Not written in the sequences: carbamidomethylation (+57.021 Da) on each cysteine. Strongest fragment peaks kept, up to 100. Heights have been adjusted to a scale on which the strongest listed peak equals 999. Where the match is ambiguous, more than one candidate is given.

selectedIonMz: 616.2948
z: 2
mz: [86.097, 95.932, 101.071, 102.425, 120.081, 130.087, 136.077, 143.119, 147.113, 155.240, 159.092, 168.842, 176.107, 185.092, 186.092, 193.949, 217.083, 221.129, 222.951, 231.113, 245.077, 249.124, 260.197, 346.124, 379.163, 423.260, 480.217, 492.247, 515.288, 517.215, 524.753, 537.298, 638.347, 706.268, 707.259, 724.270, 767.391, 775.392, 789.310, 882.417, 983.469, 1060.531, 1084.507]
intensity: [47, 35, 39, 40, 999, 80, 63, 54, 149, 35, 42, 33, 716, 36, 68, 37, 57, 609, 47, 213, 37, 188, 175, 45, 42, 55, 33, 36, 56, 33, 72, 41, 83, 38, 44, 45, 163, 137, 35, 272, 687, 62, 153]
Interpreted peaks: 86.097 immonium L/I, 120.081 immonium F, 130.087 y1-NH3, 136.077 immonium Y, 147.113 y1, 217.083 TD internal, 221.129 a2, 231.113 b2-H2O, 245.077 DE internal, 249.124 b2, 260.197 y2, 346.124 TDE internal, 379.163 TNY internal, 423.260 y3, 492.247 TNYI internal, 537.298 y4, 638.347 y5, 767.391 y6, 882.417 y7, 983.469 y8, 1084.507 y9
Potential peptides:
#1 FTTDETNYIK [firm, 99%]
Mods: none | Calculated mass: 1230.5768 Da | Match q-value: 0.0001 | From protein: Acireductone dioxygenase (ADI1, A0A366Q775) | Protein positions: 128-137 | Species: Verticillium dahliae

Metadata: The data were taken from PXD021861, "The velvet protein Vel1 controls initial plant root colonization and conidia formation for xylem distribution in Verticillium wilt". The sample analysed here came from Verticillium dahliae JR2. Proteins were digested with trypsin. Instrument = Q Exactive HF. The software merged each recognised isotope cluster into one peak at charge 1.